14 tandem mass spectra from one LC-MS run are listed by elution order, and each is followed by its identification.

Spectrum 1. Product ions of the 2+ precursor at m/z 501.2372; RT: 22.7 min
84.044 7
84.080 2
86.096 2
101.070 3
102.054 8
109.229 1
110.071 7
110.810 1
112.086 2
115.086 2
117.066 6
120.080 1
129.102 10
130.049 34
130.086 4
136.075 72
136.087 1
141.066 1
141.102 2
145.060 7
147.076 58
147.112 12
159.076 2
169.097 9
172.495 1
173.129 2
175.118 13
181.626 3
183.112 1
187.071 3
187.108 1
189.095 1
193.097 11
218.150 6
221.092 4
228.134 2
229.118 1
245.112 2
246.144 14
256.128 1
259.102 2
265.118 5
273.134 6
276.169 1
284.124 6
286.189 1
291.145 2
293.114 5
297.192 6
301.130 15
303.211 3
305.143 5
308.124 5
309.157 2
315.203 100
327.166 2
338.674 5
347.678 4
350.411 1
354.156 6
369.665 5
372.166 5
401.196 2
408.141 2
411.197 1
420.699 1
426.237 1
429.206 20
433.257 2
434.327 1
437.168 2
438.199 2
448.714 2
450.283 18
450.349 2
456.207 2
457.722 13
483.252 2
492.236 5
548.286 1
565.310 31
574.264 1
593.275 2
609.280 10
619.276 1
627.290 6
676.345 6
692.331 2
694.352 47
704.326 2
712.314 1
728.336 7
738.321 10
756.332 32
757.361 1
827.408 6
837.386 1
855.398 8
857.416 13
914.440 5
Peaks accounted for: 136.075 imm Y, 694.352 y5+, 565.310 y4+, 429.206 y6++, 450.283 y3+, 457.722 y7++, 857.416 y6+, 175.118 y1+, 102.054 imm E, 145.060 b2+, 84.044 imm E-H2O, 676.345 y5-H2O+, 117.066 a2+, 308.124 b3+, 914.440 y7+, 492.236 p-H2O++, 338.674 y5-H2O++, 347.678 y5++, 303.211 y2+, 433.257 y3-NH3+, 437.168 b4+, 408.141 internal YED, 84.080 imm K-NH3, 448.714 y7-H2O++, 112.086 imm R-NH3, 548.286 y4-NH3+, 286.189 y2-NH3+, 420.699 y6-NH3++, 120.080 imm F
Ranked matches:
- SGYEDFKR: very high
Precursor mass error: -1.6 ppm
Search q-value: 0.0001
Precursor neutral mass: 1000.460 Da

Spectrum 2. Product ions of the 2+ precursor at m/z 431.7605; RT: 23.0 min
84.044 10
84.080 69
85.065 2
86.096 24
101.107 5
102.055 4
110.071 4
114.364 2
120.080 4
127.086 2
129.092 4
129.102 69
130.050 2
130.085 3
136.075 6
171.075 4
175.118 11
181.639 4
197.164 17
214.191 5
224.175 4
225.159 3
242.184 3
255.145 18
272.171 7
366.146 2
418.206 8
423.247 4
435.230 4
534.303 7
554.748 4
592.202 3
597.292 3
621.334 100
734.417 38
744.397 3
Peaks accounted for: 621.334 y5+, 84.080 imm K-NH3, 734.417 y6+, 86.096 imm L/I, 255.145 y2-NH3+, 175.118 y1+, 418.206 y3-NH3+, 534.303 y4+, 272.171 y2+, 136.075 imm Y, 101.107 a1+, 214.191 a2+, 224.175 b2-H2O+, 423.247 p-NH3++, 435.230 y3+, 242.184 b2+, 225.159 b2-NH3+
Ranked matches:
- KISVYPR: very high
Precursor mass error: -0.9 ppm
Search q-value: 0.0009
Precursor neutral mass: 861.506 Da

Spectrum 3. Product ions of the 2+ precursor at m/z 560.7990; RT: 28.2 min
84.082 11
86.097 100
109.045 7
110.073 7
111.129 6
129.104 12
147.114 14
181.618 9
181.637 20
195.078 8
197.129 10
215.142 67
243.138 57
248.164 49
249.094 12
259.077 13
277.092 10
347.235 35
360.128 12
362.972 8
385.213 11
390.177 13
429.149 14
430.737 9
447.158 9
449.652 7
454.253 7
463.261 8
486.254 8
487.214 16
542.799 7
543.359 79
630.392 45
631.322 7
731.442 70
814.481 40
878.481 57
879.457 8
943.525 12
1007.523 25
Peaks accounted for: 86.097 imm L/I, 543.359 y5+, 731.442 y7+, 215.142 a2+, 878.481 y8+, 243.138 b2+, 248.164 y2+, 630.392 y6+, 814.481 y8-CH4SO+, 347.235 y3+, 1007.523 y9+, 147.114 y1+, 259.077 internal EM[+15.9949]-H2O, 390.177 b3+, 129.104 y1-H2O+, 249.094 internal M[+15.9949]T, 943.525 y9-CH4SO+, 385.213 internal TSPV, 84.082 imm K-NH3, 277.092 internal EM[+15.9949], 430.737 y8-H2O++
Ranked matches:
- IEM[+15.9949]TSPVVTK: very high
Precursor mass error: -1.0 ppm
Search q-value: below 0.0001
Precursor neutral mass: 1119.583 Da

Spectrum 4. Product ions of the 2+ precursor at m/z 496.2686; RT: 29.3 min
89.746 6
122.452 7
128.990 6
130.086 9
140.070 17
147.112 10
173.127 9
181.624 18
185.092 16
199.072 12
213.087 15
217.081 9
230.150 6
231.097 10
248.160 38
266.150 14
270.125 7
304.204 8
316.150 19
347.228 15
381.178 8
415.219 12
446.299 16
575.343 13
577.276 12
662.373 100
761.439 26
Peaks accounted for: 662.373 y6+, 248.160 y2+, 761.439 y7+, 316.150 internal VSE, 446.299 y4+, 213.087 b2-H2O+, 347.228 y3+, 575.343 y5+, 415.219 internal VSEV, 199.072 internal SE-H2O, 147.112 y1+, 231.097 b2+, 130.086 y1-NH3+, 217.081 internal SE, 230.150 y2-H2O+
Ranked matches:
- ETVSEVVTK: very high
Precursor mass error: -0.7 ppm
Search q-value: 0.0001
Precursor neutral mass: 990.523 Da

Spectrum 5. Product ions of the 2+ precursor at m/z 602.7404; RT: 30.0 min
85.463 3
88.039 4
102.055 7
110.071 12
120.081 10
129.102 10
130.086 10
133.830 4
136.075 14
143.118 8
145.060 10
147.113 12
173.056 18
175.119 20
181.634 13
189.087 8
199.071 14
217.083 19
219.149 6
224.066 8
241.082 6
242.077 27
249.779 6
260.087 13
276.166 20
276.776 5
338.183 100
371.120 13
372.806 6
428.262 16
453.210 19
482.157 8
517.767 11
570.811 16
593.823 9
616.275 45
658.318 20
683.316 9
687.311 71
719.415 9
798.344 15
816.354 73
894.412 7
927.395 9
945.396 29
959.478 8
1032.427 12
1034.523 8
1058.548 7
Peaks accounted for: 338.183 y2+, 816.354 y6+, 687.311 y5+, 616.275 y4+, 945.396 y7+, 242.077 b3-H2O+, 175.119 y1+, 217.083 internal SE, 453.210 y3+, 173.056 b2+, 798.344 y6-H2O+, 199.071 internal SE-H2O, 136.075 imm Y, 260.087 b3+, 371.120 b4-H2O+, 1032.427 y8+, 145.060 a2+, 189.087 internal SE-CO, 102.055 imm E, 88.039 a1+
Ranked matches:
- DGSEEAYDYR: very high
Precursor mass error: -1.5 ppm
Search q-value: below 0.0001
Precursor neutral mass: 1203.466 Da

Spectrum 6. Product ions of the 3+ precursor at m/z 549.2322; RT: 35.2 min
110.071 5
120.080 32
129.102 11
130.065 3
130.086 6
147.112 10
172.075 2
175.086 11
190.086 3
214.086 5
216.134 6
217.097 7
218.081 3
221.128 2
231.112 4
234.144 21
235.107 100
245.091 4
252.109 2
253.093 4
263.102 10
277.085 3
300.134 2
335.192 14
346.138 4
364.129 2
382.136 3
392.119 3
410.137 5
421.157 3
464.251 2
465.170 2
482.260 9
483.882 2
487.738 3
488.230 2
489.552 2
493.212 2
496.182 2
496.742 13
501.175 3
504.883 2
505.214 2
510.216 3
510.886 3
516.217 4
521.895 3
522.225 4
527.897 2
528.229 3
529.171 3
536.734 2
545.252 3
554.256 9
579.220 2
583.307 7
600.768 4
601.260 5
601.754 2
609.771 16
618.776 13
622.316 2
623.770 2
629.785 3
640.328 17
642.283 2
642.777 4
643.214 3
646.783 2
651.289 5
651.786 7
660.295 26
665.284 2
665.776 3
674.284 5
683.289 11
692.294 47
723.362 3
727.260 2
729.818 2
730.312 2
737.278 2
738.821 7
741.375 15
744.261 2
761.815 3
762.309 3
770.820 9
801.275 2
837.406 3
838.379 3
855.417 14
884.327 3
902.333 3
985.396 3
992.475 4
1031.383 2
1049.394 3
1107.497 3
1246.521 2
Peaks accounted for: 235.107 a2+, 692.294 y12++, 120.080 imm F, 660.295 y12-CH4SO++, 234.144 y2+, 640.328 y6+, 609.771 y11-H2O++, 741.375 y7+, 335.192 y3+, 855.417 y8+, 618.776 y11++, 496.742 y9++, 129.102 y1-H2O+, 683.289 y12-H2O++, 147.112 y1+, 263.102 b2+, 554.256 y10++, 482.260 y4+, 583.307 y5+, 216.134 y2-H2O+, 130.086 y1-NH3+, 410.137 b3+, 110.071 imm H, 346.138 b3-CH4SO+, 992.475 y9+, 253.093 internal DH, 245.091 b2-H2O+, 487.738 y9-H2O++, 1107.497 y10+, 529.171 internal M[+15.9949]EDH, 382.136 internal EDH, 723.362 y7-H2O+, 837.406 y8-H2O+, 277.085 internal M[+15.9949]E, 545.252 y10-H2O++, 528.229 p-CH4SO+++ M+1, 510.886 y13+++, 622.316 y6-H2O+, 252.109 internal HN, 488.230 y9-NH3++, 464.251 y4-H2O+, 527.897 p-CH4SO+++
Ranked matches:
- DFM[+15.9949]EDHNTGTFTSK: very high
Precursor mass error: +1.3 ppm
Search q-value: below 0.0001
Precursor neutral mass: 1644.675 Da

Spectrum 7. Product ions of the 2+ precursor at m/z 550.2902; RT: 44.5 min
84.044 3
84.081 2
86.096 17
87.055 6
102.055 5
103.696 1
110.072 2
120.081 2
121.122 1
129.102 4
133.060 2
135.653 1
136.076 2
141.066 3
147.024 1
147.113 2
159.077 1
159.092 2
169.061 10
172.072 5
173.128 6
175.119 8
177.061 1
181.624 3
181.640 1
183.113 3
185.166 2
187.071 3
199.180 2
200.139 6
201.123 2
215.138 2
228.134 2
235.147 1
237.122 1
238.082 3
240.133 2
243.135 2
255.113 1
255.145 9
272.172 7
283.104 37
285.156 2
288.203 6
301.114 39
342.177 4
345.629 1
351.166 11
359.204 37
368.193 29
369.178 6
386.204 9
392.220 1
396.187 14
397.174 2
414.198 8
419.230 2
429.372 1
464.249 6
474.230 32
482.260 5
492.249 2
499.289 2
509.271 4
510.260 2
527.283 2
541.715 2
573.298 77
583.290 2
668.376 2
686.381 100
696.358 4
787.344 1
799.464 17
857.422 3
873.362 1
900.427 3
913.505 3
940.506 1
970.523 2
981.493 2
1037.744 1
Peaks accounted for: 686.381 y6+, 573.298 y5+, 301.114 b3+, 283.104 b3-H2O+, 359.204 y3+, 474.230 y4+, 86.096 imm L/I, 799.464 y7+, 396.187 b4-H2O+, 169.061 b2-H2O+, 255.145 y2-NH3+, 386.204 a4+, 414.198 b4+, 175.119 y1+, 272.172 y2+, 200.139 internal NI-CO, 87.055 imm N, 172.072 internal GN, 102.055 a1+, 509.271 b5-H2O+, 342.177 y3-NH3+, 187.071 b2+, 913.505 y8+, 84.044 imm E-H2O, 499.289 a5+, 527.283 b5+, 510.260 b5-NH3+, 970.523 y9+, 397.174 b4-NH3+, 668.376 y6-H2O+, 228.134 internal NI, 285.156 internal GNI, 159.077 a2+
Ranked matches:
- EGNILVDSPR: very high
Precursor mass error: -1.0 ppm
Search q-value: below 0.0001
Precursor neutral mass: 1098.566 Da

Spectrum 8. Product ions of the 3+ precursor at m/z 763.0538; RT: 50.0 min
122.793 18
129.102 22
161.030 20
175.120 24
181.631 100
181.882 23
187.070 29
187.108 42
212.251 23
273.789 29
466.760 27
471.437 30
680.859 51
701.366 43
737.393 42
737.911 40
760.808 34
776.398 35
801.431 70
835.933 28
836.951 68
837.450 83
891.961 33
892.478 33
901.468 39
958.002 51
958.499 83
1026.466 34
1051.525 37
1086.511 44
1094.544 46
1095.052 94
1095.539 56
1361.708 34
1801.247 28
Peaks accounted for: 1095.052 y19++ M+1, 837.450 y14++ M+1, 958.499 y16++ M+1, 801.431 y13++, 836.951 y14++, 680.859 y11++, 958.002 y16++, 1094.544 y19++, 737.393 y12++, 187.108 b2+, 175.120 y1+
Ranked matches:
- VSGENQAQLSEINKEKDELR: high
Precursor mass error: -2.4 ppm
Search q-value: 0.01
Precursor neutral mass: 2286.140 Da

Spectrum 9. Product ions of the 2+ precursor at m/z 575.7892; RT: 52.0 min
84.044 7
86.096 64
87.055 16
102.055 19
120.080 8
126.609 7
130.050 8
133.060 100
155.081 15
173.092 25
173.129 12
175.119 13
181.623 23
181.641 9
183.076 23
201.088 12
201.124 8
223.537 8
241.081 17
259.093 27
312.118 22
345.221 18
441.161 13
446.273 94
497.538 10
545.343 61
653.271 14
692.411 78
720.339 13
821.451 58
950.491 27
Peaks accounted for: 446.273 y4+, 692.411 y6+, 545.343 y5+, 821.451 y7+, 950.491 y8+, 259.093 internal EE, 173.092 a2+, 183.076 b2-H2O+, 312.118 b3-H2O+, 102.055 a1+, 345.221 y3+, 241.081 internal EE-H2O, 175.119 y1+, 441.161 b4-H2O+, 173.129 internal VT-CO, 201.088 b2+, 201.124 internal VT, 120.080 imm F, 84.044 imm E-H2O
Ranked matches:
- EAEEFVTAVR: very high
Precursor mass error: -2.4 ppm
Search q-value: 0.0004
Precursor neutral mass: 1149.564 Da

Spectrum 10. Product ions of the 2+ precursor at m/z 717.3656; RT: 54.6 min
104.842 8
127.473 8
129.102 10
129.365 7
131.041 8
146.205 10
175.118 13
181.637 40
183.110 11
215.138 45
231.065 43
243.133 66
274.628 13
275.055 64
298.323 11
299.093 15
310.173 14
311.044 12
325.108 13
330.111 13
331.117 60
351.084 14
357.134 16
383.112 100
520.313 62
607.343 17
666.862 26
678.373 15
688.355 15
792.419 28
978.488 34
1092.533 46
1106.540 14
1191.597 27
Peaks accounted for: 243.133 b2+, 520.313 y4+, 1092.533 y10+, 215.138 a2+, 978.488 y9+, 792.419 y7+, 1191.597 y11+, 607.343 y5+, 678.373 y6+, 1106.540 b11-H2O+, 310.173 y2+, 129.102 y1-H2O+
Ranked matches:
- IEVNGENASPLYK: very high
Precursor mass error: -2.2 ppm
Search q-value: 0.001
Precursor neutral mass: 1432.717 Da

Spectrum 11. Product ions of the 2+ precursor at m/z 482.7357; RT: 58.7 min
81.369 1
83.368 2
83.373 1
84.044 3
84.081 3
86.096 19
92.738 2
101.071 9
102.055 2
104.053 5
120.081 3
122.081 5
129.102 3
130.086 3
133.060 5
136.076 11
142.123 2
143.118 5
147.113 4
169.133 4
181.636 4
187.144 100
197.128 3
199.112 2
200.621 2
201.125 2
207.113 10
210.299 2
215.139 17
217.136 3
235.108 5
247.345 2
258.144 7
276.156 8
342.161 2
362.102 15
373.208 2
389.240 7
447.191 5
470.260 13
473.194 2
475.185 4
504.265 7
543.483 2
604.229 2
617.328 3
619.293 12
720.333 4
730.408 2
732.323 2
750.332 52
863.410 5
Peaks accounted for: 187.144 a2+, 750.332 y6+, 86.096 imm L/I, 215.139 b2+, 362.102 internal MDD, 619.293 y5+, 276.156 y2+, 504.265 y4+, 258.144 y2-H2O+, 389.240 y3+, 104.053 imm M, 863.410 y7+, 475.185 internal LMDD, 147.113 y1+, 129.102 y1-H2O+, 84.081 imm K-NH3, 130.086 y1-NH3+, 84.044 imm E-H2O, 197.128 b2-H2O+, 732.323 y6-H2O+, 102.055 imm E
Ranked matches:
- TLMDDLEK: very high
Precursor mass error: -1.5 ppm
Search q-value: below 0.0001
Precursor neutral mass: 963.457 Da

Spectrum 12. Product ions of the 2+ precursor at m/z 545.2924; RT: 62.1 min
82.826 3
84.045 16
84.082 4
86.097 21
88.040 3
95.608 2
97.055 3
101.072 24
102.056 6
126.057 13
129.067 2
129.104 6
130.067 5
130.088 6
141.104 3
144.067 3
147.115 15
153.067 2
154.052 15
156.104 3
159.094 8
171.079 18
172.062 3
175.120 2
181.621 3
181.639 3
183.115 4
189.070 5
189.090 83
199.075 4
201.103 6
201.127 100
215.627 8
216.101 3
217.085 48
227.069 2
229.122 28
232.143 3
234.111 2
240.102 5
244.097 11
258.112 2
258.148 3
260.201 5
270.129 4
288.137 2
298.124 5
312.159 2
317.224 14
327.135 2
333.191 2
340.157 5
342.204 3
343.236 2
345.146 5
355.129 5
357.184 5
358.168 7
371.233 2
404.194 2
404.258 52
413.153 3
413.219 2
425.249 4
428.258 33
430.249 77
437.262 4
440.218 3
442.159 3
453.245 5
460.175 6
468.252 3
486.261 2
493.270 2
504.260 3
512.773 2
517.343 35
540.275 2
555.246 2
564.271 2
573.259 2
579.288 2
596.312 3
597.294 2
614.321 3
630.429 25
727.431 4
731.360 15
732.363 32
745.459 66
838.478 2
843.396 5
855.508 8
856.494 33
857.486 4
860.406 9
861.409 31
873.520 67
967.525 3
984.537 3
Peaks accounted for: 201.127 internal LS, 189.090 a2+, 873.520 y8+, 745.459 y7+, 404.258 y4+, 217.085 b2+, 517.343 y5+, 856.494 y8-NH3+, 428.258 y8-H2O++, 229.122 internal DL, 630.429 y6+, 101.072 imm Q, 86.097 imm L/I, 84.045 imm E-H2O, 147.115 y1+, 317.224 y3+, 244.097 internal QD, 855.508 y8-H2O+, 130.088 y1-NH3+, 460.175 b4+, 102.056 imm E, 129.104 y1-H2O+, 260.201 y2+, 357.184 internal QDL, 240.102 internal EQ-H2O, 345.146 b3+, 199.075 b2-H2O+, 84.082 imm K-NH3, 183.115 internal LS-H2O, 437.262 y8++, 258.148 internal LSG, 216.101 internal QD-CO, 88.040 imm D, 493.270 y9-NH3++, 371.233 internal LLSG, 327.135 b3-H2O+, 555.246 b5-H2O+, 573.259 b5+, 258.112 internal EQ
Ranked matches:
- SEQDLLSGIK: very high
Precursor mass error: -1.0 ppm
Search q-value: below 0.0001
Precursor neutral mass: 1088.570 Da

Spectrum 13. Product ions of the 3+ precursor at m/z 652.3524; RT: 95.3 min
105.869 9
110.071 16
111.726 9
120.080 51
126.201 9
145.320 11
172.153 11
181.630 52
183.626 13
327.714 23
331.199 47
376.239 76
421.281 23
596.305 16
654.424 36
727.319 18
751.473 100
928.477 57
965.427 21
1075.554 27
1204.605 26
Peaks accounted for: 751.473 y7+, 376.239 y7++, 928.477 b9+, 120.080 imm F, 331.199 y3+, 654.424 y6+, 1075.554 b10+, 327.714 y6++, 421.281 internal PPLI
Ranked matches:
- KGNLLSAEDFEPPLIPSK: high
Precursor mass error: -2.9 ppm
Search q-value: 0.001
Precursor neutral mass: 1954.035 Da

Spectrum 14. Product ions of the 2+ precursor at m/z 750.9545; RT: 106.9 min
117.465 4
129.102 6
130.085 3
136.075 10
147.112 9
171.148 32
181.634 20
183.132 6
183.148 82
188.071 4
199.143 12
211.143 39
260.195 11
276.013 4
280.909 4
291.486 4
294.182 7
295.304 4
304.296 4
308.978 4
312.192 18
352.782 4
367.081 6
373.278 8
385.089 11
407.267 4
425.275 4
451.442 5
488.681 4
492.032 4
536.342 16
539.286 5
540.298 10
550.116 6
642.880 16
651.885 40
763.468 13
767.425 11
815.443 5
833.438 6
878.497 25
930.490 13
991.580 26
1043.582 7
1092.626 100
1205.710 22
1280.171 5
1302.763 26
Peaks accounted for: 1092.626 y9+, 183.148 internal PI-CO, 651.885 y11++, 211.143 internal PI, 171.148 a2+, 1302.763 y11+, 991.580 y8+, 878.497 y7+, 1205.710 y10+, 312.192 internal PIT, 536.342 y4+, 642.880 y11-H2O++, 763.468 y6+, 199.143 b2+, 260.195 y2+, 136.075 imm Y, 540.298 internal PITLD, 147.112 y1+, 373.278 y3+, 294.182 internal PIT-H2O, 129.102 y1-H2O+, 425.275 internal PITL, 130.085 y1-NH3+
Ranked matches:
- VVPITLDQVYLLK: very high
Precursor mass error: -1.2 ppm
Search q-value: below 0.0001
Precursor neutral mass: 1499.894 Da

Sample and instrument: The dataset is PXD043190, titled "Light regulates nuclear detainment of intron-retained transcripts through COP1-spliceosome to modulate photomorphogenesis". The biological material was derived from Arabidopsis thaliana. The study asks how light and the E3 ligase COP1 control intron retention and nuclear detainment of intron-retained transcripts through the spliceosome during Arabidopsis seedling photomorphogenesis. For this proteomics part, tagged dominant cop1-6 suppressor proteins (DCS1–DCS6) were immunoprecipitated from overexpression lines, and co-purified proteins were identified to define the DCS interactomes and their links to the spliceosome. Protease for the digest: trypsin. These are HCD spectra acquired on Orbitrap Fusion.